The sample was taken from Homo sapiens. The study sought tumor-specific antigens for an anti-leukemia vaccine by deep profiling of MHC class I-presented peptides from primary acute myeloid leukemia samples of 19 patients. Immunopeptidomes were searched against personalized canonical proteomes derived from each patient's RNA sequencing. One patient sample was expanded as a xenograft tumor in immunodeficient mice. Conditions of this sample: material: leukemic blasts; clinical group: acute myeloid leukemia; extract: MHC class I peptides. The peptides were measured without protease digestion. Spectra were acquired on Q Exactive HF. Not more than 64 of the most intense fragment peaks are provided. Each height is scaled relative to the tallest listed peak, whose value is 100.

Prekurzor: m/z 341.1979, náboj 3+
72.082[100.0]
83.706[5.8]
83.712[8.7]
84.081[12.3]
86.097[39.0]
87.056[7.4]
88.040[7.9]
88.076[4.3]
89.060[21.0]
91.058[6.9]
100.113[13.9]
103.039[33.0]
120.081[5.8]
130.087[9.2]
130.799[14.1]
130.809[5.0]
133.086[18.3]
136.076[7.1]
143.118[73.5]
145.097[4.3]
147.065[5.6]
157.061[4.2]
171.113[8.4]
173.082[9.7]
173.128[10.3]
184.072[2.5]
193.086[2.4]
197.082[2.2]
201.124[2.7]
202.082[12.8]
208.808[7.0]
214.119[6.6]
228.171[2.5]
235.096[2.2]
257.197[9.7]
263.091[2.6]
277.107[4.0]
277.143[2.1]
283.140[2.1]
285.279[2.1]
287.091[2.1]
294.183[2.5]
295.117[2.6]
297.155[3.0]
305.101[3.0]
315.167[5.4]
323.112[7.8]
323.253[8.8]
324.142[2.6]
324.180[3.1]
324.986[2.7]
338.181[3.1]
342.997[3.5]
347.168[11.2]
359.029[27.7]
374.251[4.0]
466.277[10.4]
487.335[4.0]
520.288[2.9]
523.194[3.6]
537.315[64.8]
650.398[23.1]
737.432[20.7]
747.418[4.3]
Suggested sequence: AVNSIAKRY [secure]
Modified residues: none | Elemental formula: C45H76N14O13 | Theoretical neutral mass: 1020.5716 Da | Precursor mass error: +0.2 ppm | Share of listed intensity explained: 57% | Bonds covered: 6 of 8 | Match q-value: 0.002 | Protein match: Sorcin (SRI, P30626)
Annotated peaks:
72.08 Imm-V
84.08 Imm-K-NH3
86.10 Imm-L/I
87.06 Imm-N
136.08 Imm-Y
143.12 a2
171.11 b2
173.13 int. SI-CO
184.07 int. NS-H2O
201.12 int. SI
202.08 int. NS
214.12 int. VN
297.16 int. NSI-H2O
315.17 int. NSI
338.18 y2
466.28 y3
520.29 y4-NH3
537.32 y4
650.40 y5
737.43 y6